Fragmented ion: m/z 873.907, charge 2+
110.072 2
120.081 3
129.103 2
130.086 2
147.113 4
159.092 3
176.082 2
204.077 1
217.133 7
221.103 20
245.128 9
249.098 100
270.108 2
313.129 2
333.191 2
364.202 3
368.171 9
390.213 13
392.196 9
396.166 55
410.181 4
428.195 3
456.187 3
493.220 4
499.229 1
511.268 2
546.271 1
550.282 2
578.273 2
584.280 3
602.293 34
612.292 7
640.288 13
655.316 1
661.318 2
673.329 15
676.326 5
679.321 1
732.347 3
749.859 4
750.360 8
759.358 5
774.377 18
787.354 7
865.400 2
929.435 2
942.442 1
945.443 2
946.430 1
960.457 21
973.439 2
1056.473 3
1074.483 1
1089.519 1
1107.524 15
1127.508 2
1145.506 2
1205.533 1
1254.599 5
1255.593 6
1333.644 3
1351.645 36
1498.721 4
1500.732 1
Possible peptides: {"[-17.0265]-QHFPFFWTAPDGWK": 0.99}
Monoisotopic mass: 1745.7991 Da
Source protein: Forkhead box protein R2 (FOXR2, Q6PJQ5)
Precursor neutral mass: 1745.799 Da
Residues whose order the peaks leave open: Q1-H2, P10-D11
Labelled peaks: y1 (147.113) | y2 (333.191) | y3 (390.213) | y5 (602.293) | y6 (673.329) | y7 (774.377) | y8 (960.457) | y9 (1107.524) | y10 (1254.599) | y11 (1351.645) | y11++ (676.326) | y12 (1498.721) | y12++ (749.859) | b2 (249.098) | b3 (396.166) | b4 (493.220) | b5 (640.288) | b6 (787.354) | b7 (973.439) | b8 (1074.483) | y1-H2O (129.103) | y1-NH3 (130.086) | y5-H2O (584.280) | y6-H2O (655.316) | y8-H2O (942.442) | y9-H2O (1089.519) | y11-H2O (1333.644) | b8-H2O (1056.473) | b9-H2O (1127.508) | a2 (221.103) | a3 (368.171) | a5 (612.292) | a6 (759.358) | a7 (945.443) | precursor-NH3++ (865.400) | int. FP-CO (217.133) | int. FP (245.128) | int. PDG (270.108) | int. FPF (392.196) | int. PDGW (456.187) | int. PFFW (578.273) | int. PFFWT (679.321) | int. PFFWTA (750.360) | immonium H (110.072) | immonium F (120.081) | immonium W (159.092) | y10 M+1 (1255.593)

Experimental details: Origin (species): Homo sapiens. Protease for the digest: trypsin. Tandem mass spectra were obtained by HCD.